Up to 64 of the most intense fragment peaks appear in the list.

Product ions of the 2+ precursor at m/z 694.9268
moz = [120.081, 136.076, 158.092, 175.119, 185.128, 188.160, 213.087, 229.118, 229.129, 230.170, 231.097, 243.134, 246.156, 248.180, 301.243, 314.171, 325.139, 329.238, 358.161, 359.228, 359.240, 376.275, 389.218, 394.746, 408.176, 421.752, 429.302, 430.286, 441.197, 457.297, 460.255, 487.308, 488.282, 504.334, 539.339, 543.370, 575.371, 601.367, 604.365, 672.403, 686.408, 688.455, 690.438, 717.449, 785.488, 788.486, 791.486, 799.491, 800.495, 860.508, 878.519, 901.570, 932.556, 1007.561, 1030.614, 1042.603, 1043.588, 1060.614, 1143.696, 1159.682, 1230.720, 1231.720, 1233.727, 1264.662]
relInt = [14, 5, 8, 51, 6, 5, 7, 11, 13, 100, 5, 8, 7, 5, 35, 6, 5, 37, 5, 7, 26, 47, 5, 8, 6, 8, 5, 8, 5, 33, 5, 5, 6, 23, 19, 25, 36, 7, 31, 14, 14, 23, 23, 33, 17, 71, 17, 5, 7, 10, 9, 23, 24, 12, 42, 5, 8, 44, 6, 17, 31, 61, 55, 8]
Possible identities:
1. (+229.16)-VQFLAIEIAR (99%)
Mods: a TMT 6/10/11-plex tag on the N-terminus
Elemental formula: C62[13C]4H110N15[15N]O16
Calculated mass: 1387.8390 Da
Bond coverage: 9 of 9
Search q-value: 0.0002
Source protein: RE39629p (Dmel\CG7519, Q9VP29)
Residues: 127-136
Neutral mass: 1387.839 Da
Stretches of unproven order: none
Fragment annotation: 230.170: intact tag; 788.486: b(5); 175.119: y(1); 1060.614: y(9); 1030.614: b(7); 329.238: b(1); 301.243: a(1); 717.449: b(4); 457.297: b(2); 604.365: b(3); 359.240: y(3); 932.556: y(8); 901.570: b(6); 785.488: y(7); 120.081: immonium F; 686.408: precursor-NH3++; 672.403: y(6); 229.129: y(2)-NH3; 1043.588: y(9)-NH3; 158.092: y(1)-NH3; 243.134: internal IE; 601.367: y(5); 246.156: y(2); 488.282: y(4); 185.128: internal LA; 1143.696: b(8); 314.171: internal AIE; 389.218: internal QFL; 460.255: internal QFLA; 429.302: a(2); 1042.603: y(9)-H2O

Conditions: Organism: Drosophila melanogaster. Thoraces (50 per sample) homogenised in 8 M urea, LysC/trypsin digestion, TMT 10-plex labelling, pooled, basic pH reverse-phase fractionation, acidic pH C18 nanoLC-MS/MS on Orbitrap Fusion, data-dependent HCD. The sample: run type: fraction series; strain: w1118; material: thorax (skeletal muscle), male; mixed conditions: age 1 week and 8 weeks; fraction: 12. Digestion of the proteins employed trypsin. The fragmentation method was HCD, and the measurements were made on Orbitrap Fusion.